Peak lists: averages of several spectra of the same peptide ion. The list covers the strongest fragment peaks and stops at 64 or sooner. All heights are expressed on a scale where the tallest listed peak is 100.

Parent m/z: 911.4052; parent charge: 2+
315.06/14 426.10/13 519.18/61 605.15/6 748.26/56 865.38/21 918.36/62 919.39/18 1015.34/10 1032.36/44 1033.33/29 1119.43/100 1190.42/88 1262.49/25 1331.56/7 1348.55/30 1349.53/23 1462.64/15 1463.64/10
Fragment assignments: y5 = 519.18, y7 = 748.26, y9 = 918.36, y10 = 1032.36, y11 = 1119.43, y12 = 1190.42, y14 = 1348.55, y15 = 1462.64, y10-NH3 = 1015.34, y14-NH3 = 1331.56, y9 13C = 919.39, y10 13C = 1033.33, y14 13C = 1349.53, y15 13C = 1463.64
Candidates, best first:
  VEMNSAASNGINDTEGGR	high, 90%
Calculated monoisotopic mass: 1820.7959 Da
Explained intensity: 88%

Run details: Source species: Zea mays. Fragmentation used: HCD. The fragment scans are low resolution (about ±0.5 m/z).